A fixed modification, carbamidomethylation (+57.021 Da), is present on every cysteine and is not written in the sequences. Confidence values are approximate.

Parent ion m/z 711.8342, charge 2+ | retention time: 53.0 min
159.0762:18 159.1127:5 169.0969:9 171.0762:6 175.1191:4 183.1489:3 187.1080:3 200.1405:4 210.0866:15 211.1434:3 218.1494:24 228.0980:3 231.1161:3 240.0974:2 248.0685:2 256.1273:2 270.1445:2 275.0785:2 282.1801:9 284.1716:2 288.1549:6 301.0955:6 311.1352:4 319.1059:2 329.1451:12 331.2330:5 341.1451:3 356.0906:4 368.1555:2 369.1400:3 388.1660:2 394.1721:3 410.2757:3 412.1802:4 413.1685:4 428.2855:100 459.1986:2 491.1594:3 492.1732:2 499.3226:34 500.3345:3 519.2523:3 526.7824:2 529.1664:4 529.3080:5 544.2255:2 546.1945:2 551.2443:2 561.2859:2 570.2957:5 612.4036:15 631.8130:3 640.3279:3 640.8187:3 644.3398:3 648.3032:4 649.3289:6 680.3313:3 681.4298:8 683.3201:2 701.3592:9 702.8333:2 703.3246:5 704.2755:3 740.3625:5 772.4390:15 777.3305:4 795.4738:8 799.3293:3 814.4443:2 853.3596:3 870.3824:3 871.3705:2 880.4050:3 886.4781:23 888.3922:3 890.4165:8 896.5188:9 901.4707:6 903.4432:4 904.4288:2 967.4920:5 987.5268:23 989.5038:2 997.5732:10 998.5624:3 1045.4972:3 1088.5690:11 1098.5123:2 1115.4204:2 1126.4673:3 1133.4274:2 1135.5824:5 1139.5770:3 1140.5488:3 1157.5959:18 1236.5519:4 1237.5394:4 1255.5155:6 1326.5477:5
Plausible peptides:
1. SVSCVLEESEQR, probable, 90%
Modifications: only the fixed ones
Molecular formula: C56H95N17O24S
Monoisotopic mass: 1421.6457 Da
Share of listed intensity explained: 9%
Precursor neutral mass: 1421.654 Da
Ion assignments: 159.1127 (a2+); 169.0969 (b2-H2O+); 175.1191 (y1+); 187.1080 (b2+); 256.1273 (b3-H2O+); 519.2523 (y4+); 648.3032 (y5+); 702.8333 (p-H2O++); 703.3246 (p-NH3++); 777.3305 (y6+); 890.4165 (y7+); 989.5038 (y8+); 1236.5519 (y10+)
Apparently also in the isolation window: SSSGSEHSTEGSVSLGDGPLSR/3 at m/z 711.66, with 529.3080 (y5+); 644.3398 (y6+); 701.3592 (y7+); 814.4443 (y8+); 901.4707 (y9+); 1133.4274 (b12+)

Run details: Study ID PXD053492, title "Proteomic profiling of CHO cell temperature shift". Species: Cricetulus griseus. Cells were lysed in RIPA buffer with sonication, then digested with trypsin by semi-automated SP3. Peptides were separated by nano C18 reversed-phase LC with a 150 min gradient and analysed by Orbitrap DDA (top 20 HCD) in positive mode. Sample details: strain: CHO-K1 (monoclonal antibody producing); material: cells; medium: SFM-II; treatment: temperature shift to 31 °C. Digestion protease: trypsin. MS instrument: Orbitrap Eclipse | fragmentation: HCD.